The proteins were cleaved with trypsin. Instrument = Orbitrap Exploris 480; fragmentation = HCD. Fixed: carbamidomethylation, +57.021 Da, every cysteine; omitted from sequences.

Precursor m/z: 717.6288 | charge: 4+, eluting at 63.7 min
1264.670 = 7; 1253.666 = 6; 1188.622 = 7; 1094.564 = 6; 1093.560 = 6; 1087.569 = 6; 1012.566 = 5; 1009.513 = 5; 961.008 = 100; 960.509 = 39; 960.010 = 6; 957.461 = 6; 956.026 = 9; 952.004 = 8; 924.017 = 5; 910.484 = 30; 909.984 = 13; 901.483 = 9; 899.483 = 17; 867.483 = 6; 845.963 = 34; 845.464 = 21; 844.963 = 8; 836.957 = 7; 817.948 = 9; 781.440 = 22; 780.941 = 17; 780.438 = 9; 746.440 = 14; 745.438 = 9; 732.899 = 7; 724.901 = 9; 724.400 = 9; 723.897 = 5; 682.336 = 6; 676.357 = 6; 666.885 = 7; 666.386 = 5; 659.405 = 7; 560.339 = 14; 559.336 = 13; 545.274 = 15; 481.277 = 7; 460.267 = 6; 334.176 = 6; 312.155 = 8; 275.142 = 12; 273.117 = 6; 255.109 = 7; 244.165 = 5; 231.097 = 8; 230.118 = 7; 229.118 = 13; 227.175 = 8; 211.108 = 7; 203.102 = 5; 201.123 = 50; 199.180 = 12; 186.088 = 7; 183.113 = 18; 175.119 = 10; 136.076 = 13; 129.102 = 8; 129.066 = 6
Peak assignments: {"b2": 129.066, "y1-H2O": 129.102, "imm(Y)": 136.076, "b3": 186.088, "y2": 244.165, "b4-H2O": 255.109, "b4": 273.117, "int IYG": 334.176, "y5-CH4SO": 481.277, "y5": 545.274, "y12++": 676.357, "y6": 682.336, "y13-H2O++": 723.897, "y13++": 732.899, "y14-H2O++": 780.438, "y14-H2O++ isotope": 780.941, "y14-H2O++ 2nd isotope": 781.440, "y15++": 817.948, "y16-CH4SO++": 867.483, "y16++": 899.483, "y17++": 956.026, "b10": 957.461, "y9": 1009.513, "y18++": 1012.566}
Likeliest peptide: AGGSINDTQLIYGIIVDKEVVHPGM(ox)PK (prob. 0.99)
Elemental formula: C127H207N33O40S
Error: -1.3 ppm
Bonds covered: 13 of 26
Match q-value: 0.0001
Measured neutral mass: 2866.486 Da
Residues whose order the peaks leave open: A1-G2, I5-Q9, G13-I14, V16-K18, E19-V21, P23-M25, P26-K27